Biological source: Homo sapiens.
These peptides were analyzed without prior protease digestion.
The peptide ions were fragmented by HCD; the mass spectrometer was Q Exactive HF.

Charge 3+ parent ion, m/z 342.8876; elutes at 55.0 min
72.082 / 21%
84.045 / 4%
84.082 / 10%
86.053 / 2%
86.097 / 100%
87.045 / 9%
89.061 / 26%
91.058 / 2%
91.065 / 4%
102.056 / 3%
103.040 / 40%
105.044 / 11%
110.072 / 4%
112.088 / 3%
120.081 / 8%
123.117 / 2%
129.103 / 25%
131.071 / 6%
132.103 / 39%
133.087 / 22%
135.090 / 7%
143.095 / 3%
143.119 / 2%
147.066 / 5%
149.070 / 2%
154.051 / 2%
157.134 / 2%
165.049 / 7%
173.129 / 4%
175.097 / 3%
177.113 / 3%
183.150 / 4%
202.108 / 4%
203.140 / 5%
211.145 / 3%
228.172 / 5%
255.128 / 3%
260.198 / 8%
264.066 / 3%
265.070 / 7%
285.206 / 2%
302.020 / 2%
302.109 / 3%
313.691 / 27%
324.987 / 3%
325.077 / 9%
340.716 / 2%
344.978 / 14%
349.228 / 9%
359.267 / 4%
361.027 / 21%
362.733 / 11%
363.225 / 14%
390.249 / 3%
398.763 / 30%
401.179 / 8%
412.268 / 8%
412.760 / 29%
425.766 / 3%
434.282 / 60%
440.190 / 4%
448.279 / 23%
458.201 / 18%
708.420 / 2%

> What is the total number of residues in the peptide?
It contains 9 residues.

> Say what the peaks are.
132.103 y1; 203.140 y2; 313.691 b5²⁺; 363.225 b6²⁺; 412.760 b7²⁺; 448.279 b8²⁺; 708.420 b6-NH3; 72.082 V immonium; 84.045 E-H2O immonium; 86.097 L/I immonium; 102.056 E immonium; 112.088 R-NH3 immonium

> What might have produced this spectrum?
RLAERVVAL
How sure: confident, 99%

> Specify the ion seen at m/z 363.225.
mz=363.225; ion=b6²⁺; description=the first 6 residues (RLAERV), charge 2+

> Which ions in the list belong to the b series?
b5, b6, b7 and b8.